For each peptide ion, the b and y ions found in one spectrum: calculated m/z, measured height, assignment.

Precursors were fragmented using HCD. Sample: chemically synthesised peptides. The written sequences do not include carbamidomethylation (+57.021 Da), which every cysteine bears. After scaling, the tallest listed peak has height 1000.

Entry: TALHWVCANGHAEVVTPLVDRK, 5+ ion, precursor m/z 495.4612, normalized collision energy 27
```text
147.113: 181 "y1"
152.111: 66 "y2²⁺"
173.092: 464 "b2"
259.158: 66 "y4²⁺"
303.214: 120 "y2"
364.227: 1000 "y6²⁺"
414.751: 155 "y7²⁺"
418.241: 215 "y3"
517.309: 811 "y4"
589.305: 204 "y16³⁺"
609.314: 131 "b5"
622.328: 145 "y17³⁺"
630.393: 255 "y5"
684.355: 131 "y18³⁺"
708.383: 80 "b6"
724.330: 273 "b13²⁺"
727.446: 842 "y6"
773.865: 420 "b14²⁺"
823.399: 263 "b15²⁺"
828.494: 100 "y7"
```

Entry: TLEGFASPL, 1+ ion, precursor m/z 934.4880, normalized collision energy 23
```text
215.139: 14 "b2"
229.155: 156 "y2"
316.187: 106 "y3"
344.182: 25 "b3"
387.224: 24 "y4"
401.203: 28 "b4"
534.292: 31 "y5"
548.271: 141 "b5"
591.314: 166 "y6"
619.309: 311 "b6"
706.341: 1000 "b7"
720.356: 93 "y7"
803.393: 37 "b8"
833.440: 5 "y8"
```

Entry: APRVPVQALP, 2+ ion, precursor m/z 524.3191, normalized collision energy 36
```text
116.071: 807 "y1"
229.155: 141 "y2"
261.163: 162 "b5²⁺"
325.198: 84 "b3"
374.727: 426 "b7²⁺"
410.245: 77 "b8²⁺"
424.267: 92 "b4"
620.388: 447 "b6"
748.446: 311 "b7"
819.484: 1000 "b8"
932.568: 405 "b9"
```

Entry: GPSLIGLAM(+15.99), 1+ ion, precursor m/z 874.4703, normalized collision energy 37
```text
155.081: 757 "b2"
166.053: 676 "y1"
237.090: 1000 "y2"
242.114: 952 "b3"
350.174: 89 "y3"
355.198: 503 "b4"
407.196: 126 "y4"
468.282: 114 "b5"
520.280: 81 "y5"
525.303: 126 "b6"
638.387: 21 "b7"
```

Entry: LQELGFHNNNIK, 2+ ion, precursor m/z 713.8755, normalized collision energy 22
```text
147.113: 477 "y1"
242.150: 651 "b2"
260.197: 110 "y2"
371.193: 678 "b3"
484.277: 208 "b4"
528.783: 134 "y9²⁺"
584.281: 362 "b10²⁺"
593.304: 854 "y10²⁺"
602.326: 151 "y5"
657.333: 183 "y11²⁺"
688.366: 140 "b6"
739.385: 591 "y6"
825.425: 156 "b7"
943.474: 1000 "y8"
1056.558: 693 "y9"
1185.601: 814 "y10"
1280.638: 382 "b11"
```

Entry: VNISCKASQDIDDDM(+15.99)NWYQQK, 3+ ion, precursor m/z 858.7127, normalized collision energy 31
```text
147.113: 170 "y1"
214.119: 1000 "b2"
275.171: 236 "y2"
327.203: 102 "b3"
387.202: 72 "b7²⁺"
403.230: 191 "y3"
414.235: 59 "b4"
552.261: 43 "b10²⁺"
566.293: 493 "y4"
574.265: 24 "b5"
702.360: 47 "b6"
752.373: 139 "y5"
773.397: 112 "b7"
860.429: 37 "b8"
866.416: 141 "y6"
1013.451: 57 "y7"
1080.952: 18 "y17²⁺"
1103.515: 163 "b10"
1124.468: 23 "y18²⁺"
1128.478: 67 "y8"
1216.599: 27 "b11"
1243.505: 66 "y9"
1331.626: 27 "b12"
1358.532: 91 "y10"
1471.616: 19 "y11"
1561.680: 23 "b14"
1801.733: 15 "y14"
```

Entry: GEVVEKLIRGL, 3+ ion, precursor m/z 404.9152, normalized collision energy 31
```text
187.071: 627 "b2"
345.224: 259 "y3"
350.247: 195 "y6²⁺"
414.769: 163 "y7²⁺"
458.309: 661 "y4"
464.303: 225 "y8²⁺"
513.837: 271 "y9²⁺"
571.393: 961 "y5"
699.488: 766 "y6"
828.530: 1000 "y7"
927.599: 84 "y8"
```

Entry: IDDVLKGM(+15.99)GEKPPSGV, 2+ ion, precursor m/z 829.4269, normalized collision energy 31
```text
229.118: 47 "b2"
262.140: 15 "y3"
344.145: 365 "b3"
359.193: 133 "y4"
443.214: 332 "b4"
456.245: 1000 "y5"
473.239: 9 "b9²⁺"
551.782: 142 "y11²⁺"
556.298: 97 "b5"
584.340: 108 "y6"
608.324: 73 "y12²⁺"
650.334: 31 "b12²⁺"
657.858: 50 "y13²⁺"
684.393: 24 "b6"
713.383: 9 "y7"
715.371: 72 "y14²⁺"
741.414: 63 "b7"
742.377: 21 "b14²⁺"
770.404: 72 "y8"
770.887: 15 "b15²⁺"
772.885: 37 "y15²⁺"
888.450: 32 "b8"
917.440: 31 "y9"
974.461: 258 "y10"
1074.514: 30 "b10"
1102.556: 103 "y11"
1202.609: 98 "b11"
1215.640: 55 "y12"
1299.661: 15 "b12"
```

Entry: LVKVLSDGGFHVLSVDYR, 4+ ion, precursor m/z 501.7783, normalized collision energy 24
```text
175.119: 23 "y1"
213.160: 229 "b2"
227.108: 13 "y3²⁺"
276.642: 35 "y4²⁺"
277.207: 19 "b5²⁺"
320.158: 18 "y5²⁺"
320.723: 38 "b6²⁺"
338.182: 588 "y2"
378.237: 89 "b7²⁺"
385.217: 82 "b11³⁺"
406.747: 11 "b8²⁺"
417.216: 36 "y11³⁺"
418.240: 107 "b12³⁺"
440.323: 73 "b4"
453.209: 210 "y3"
455.558: 44 "y12³⁺"
455.934: 17 "b13³⁺"
484.569: 47 "y13³⁺"
494.764: 70 "y8²⁺"
522.263: 13 "y14³⁺"
552.278: 71 "y4"
556.310: 25 "b16³⁺"
568.298: 39 "y9²⁺"
577.322: 189 "b11²⁺"
596.809: 100 "y10²⁺"
597.984: 1000 "y16³⁺"
625.320: 476 "y11²⁺"
626.856: 109 "b12²⁺"
631.007: 593 "y17³⁺"
639.310: 216 "y5"
640.439: 26 "b6"
682.833: 346 "y12²⁺"
726.349: 286 "y13²⁺"
752.394: 216 "y6"
755.466: 22 "b7"
776.448: 20 "b15²⁺"
782.891: 98 "y14²⁺"
832.426: 129 "y15²⁺"
851.462: 46 "y7"
988.521: 17 "y8"
```

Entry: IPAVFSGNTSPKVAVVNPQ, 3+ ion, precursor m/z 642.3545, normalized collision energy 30
```text
147.076: 343 "y1"
211.144: 55 "b2"
244.129: 1000 "y2"
282.181: 47 "b3"
358.172: 25 "y3"
381.250: 44 "b4"
528.318: 20 "b5"
649.859: 21 "b13²⁺"
685.377: 40 "b14²⁺"
699.373: 28 "y14²⁺"
726.414: 35 "y7"
734.912: 39 "b15²⁺"
784.446: 45 "b16²⁺"
786.414: 56 "b8"
841.467: 161 "b17²⁺"
887.462: 23 "b9"
974.494: 44 "b10"
```

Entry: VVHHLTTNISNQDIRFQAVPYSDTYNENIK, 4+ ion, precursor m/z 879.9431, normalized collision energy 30
```text
147.113: 194 "y1"
336.203: 323 "b3"
344.200: 71 "b6²⁺"
374.240: 128 "y3"
451.746: 225 "b8²⁺"
473.262: 230 "b4"
503.282: 106 "y4"
508.288: 123 "b9²⁺"
551.804: 135 "b10²⁺"
586.346: 229 "b5"
617.325: 242 "y5"
672.309: 451 "y11²⁺"
721.844: 70 "y12²⁺"
730.368: 69 "b13²⁺"
780.389: 187 "y6"
864.961: 89 "b15²⁺"
879.445: 219 "b23³⁺"
881.436: 311 "y7"
902.484: 358 "b8"
996.463: 218 "y8"
1002.524: 452 "b17²⁺"
1015.568: 103 "b9"
1029.518: 170 "y17²⁺"
1038.043: 1000 "b18²⁺"
1083.495: 587 "y9"
1087.577: 520 "b19²⁺"
1216.643: 99 "b11"
1246.559: 282 "y10"
1343.611: 850 "y11"
1459.729: 237 "b13"
```